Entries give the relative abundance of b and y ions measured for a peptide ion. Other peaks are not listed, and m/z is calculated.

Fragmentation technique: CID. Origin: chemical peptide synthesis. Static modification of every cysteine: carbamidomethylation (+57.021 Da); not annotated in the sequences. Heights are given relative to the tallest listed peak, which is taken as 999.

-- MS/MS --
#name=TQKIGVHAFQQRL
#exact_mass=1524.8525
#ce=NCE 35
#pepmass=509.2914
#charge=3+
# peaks
(230.11 130) <b2>
(288.20 20) <y2>
(346.20 20) <y5^2>
(358.21 30) <b3>
(382.72 80) <b7^2>
(416.26 70) <y3>
(418.24 80) <b8^2>
(450.25 90) <y7^2>
(471.29 200) <b4>
(491.78 400) <b9^2>
(499.78 290) <y8^2>
(528.31 60) <b5>
(544.32 60) <y4>
(555.81 30) <b10^2>
(584.83 340) <y10^2>
(619.84 20) <b11^2>
(627.38 10) <b6>
(648.88 999) <y11^2>
(691.39 120) <y5>
(697.89 70) <b12^2>
(712.91 40) <y12^2>
(762.43 120) <y6>
(764.44 20) <b7>

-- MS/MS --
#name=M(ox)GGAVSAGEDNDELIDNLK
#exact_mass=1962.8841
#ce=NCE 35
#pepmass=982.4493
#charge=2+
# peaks
(333.12 70) <b4>
(374.24 40) <y3>
(432.19 130) <b5>
(489.27 230) <y4>
(519.22 100) <b6>
(537.28 20) <y9^2>
(590.26 60) <b7>
(594.79 20) <y10^2>
(602.35 120) <y5>
(647.28 20) <b8>
(659.31 20) <y11^2>
(687.82 20) <y12^2>
(715.43 150) <y6>
(723.34 40) <y13^2>
(766.86 20) <y14^2>
(776.32 60) <b9>
(816.39 30) <y15^2>
(844.48 100) <y7>
(880.42 30) <y17^2>
(891.35 70) <b10>
(908.93 40) <y18^2>
(959.50 200) <y8>
(1005.39 30) <b11>
(1073.55 120) <y9>
(1120.42 80) <b12>
(1188.57 270) <y10>
(1249.46 40) <b13>
(1317.62 120) <y11>
(1362.55 70) <b14>
(1374.64 629) <y12>
(1445.68 400) <y13>
(1475.63 190) <b15>
(1532.71 999) <y14>
(1590.66 80) <b16>
(1631.78 140) <y15>
(1702.81 30) <y16>
(1816.86 40) <y18>
(1817.79 30) <b18>

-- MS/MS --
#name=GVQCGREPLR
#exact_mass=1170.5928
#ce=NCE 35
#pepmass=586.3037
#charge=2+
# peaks
(175.12 160) <y1>
(285.16 50) <b3>
(288.20 10) <y2>
(329.66 10) <b6^2>
(364.21 30) <y6^2>
(385.26 999) <y3>
(444.23 40) <y7^2>
(445.19 40) <b4>
(499.25 120) <b9^2>
(502.21 20) <b5>
(508.26 70) <y8^2>
(514.30 180) <y4>
(557.79 20) <y9^2>
(658.31 160) <b6>
(727.42 30) <y6>
(787.35 889) <b7>
(887.45 20) <y7>
(997.49 480) <b9>
(1015.51 80) <y8>

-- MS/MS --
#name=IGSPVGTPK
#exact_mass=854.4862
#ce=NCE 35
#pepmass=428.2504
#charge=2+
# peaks
(147.11 43) <y1>
(171.11 348) <b2>
(244.17 217) <y2>
(258.14 434) <b3>
(299.68 391) <y6^2>
(343.20 695) <y7^2>
(402.23 130) <y4>
(454.27 87) <b5>
(501.30 130) <y5>
(598.36 999) <y6>
(612.34 87) <b7>
(685.39 608) <y7>
(742.41 521) <y8>

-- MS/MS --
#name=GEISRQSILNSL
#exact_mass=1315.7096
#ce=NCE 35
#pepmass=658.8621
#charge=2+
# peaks
(219.13 100) <y2>
(300.16 20) <b3>
(333.18 180) <y3>
(387.19 10) <b4>
(436.24 10) <b8^2>
(446.26 330) <y4>
(492.78 80) <b9^2>
(509.29 20) <y9^2>
(543.29 90) <b5>
(549.80 320) <b10^2>
(559.34 100) <y5>
(565.83 140) <y10^2>
(593.31 839) <b11^2>
(630.35 20) <y11^2>
(646.38 50) <y6>
(671.35 100) <b6>
(758.38 150) <b7>
(774.44 40) <y7>
(871.46 999) <b8>
(930.54 20) <y8>
(984.55 659) <b9>
(1017.57 70) <y9>
(1098.59 190) <b10>

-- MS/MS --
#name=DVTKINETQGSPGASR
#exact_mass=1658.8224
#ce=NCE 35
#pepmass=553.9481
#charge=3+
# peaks
(215.10 130) <b2>
(244.13 260) <y5^2>
(262.15 30) <y2>
(287.65 40) <y6^2>
(316.15 50) <b3>
(333.19 10) <y3>
(380.19 150) <y8^2>
(390.21 120) <y4>
(400.71 20) <b7^2>
(430.71 150) <y9^2>
(444.25 50) <b4>
(451.23 260) <b8^2>
(487.26 999) <y5>
(495.24 50) <y10^2>
(515.26 340) <b9^2>
(543.77 280) <b10^2>
(557.33 20) <b5>
(574.29 160) <y6>
(587.29 559) <b11^2>
(608.80 50) <y12^2>
(631.32 809) <y7>
(635.82 30) <b12^2>
(664.33 40) <b13^2>
(671.37 80) <b6>
(672.85 60) <y13^2>
(699.85 20) <b14^2>
(723.37 919) <y14^2>
(743.36 20) <b15^2>
(759.37 230) <y8>
(772.90 10) <y15^2>
(800.41 190) <b7>
(860.42 10) <y9>
(901.46 140) <b8>
(1029.52 40) <b9>
(1086.54 20) <b10>
(1173.57 80) <b11>

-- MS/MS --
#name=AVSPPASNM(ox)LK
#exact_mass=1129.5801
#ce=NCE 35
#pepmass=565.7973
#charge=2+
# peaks
(258.14 30) <b3>
(388.70 30) <y7^2>
(437.23 999) <y8^2>
(480.74 969) <y9^2>
(608.31 10) <y5>
(776.40 80) <y7>
(873.45 120) <y8>
(960.48 90) <y9>

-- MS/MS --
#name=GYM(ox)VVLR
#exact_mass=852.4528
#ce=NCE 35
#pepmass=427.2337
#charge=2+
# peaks
(175.12 150) <y1>
(221.09 230) <b2>
(288.20 300) <y2>
(317.19 759) <y5^2>
(368.13 470) <b3>
(387.27 400) <y3>
(398.72 30) <y6^2>
(467.20 200) <b4>
(486.34 939) <y4>
(566.26 210) <b5>
(633.38 999) <y5>
(679.35 230) <b6>

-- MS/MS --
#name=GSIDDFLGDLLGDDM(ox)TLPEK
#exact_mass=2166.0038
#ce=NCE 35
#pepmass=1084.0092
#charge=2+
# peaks
(373.17 430) <b4>
(486.29 80) <y4>
(488.20 50) <b5>
(587.34 110) <y5>
(635.27 60) <b6>
(710.34 20) <y13^2>
(734.38 60) <y6>
(748.35 50) <b7>
(805.37 70) <b8>
(849.40 170) <y7>
(920.40 90) <b9>
(955.44 120) <y17^2>
(964.43 120) <y8>
(1011.98 70) <y18^2>
(1021.45 999) <y9>
(1033.48 160) <b10>
(1055.50 50) <y19^2>
(1134.53 410) <y10>
(1146.57 260) <b11>
(1203.59 90) <b12>
(1247.62 210) <y11>
(1318.62 80) <b13>
(1362.65 40) <y12>
(1419.67 480) <y13>
(1433.64 110) <b14>
(1532.75 90) <y14>
(1580.68 40) <b15>
(1679.82 80) <y15>
(1681.73 40) <b16>
(1794.81 390) <b17>
(1891.86 20) <b18>

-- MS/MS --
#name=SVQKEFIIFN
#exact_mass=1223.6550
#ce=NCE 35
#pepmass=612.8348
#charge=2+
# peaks
(187.11 20) <b2>
(280.13 609) <y2>
(315.17 50) <b3>
(393.21 340) <y3>
(416.73 20) <b7^2>
(443.26 50) <b4>
(455.76 779) <y7^2>
(473.27 170) <b8^2>
(506.30 310) <y4>
(519.78 420) <y8^2>
(546.81 290) <b9^2>
(569.32 80) <y9^2>
(572.30 120) <b5>
(653.37 70) <y5>
(719.37 330) <b6>
(782.41 50) <y6>
(832.46 679) <b7>
(910.50 140) <y7>
(945.54 999) <b8>
(1038.56 110) <y8>
(1092.61 240) <b9>

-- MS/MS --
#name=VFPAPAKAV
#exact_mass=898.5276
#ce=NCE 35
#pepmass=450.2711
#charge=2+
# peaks
(247.14 230) <b2>
(327.20 999) <y7^2>
(391.73 30) <b8^2>
(400.74 20) <y8^2>
(415.23 30) <b4>
(485.31 50) <y5>
(556.35 10) <y6>
(653.40 490) <y7>
(782.46 10) <b8>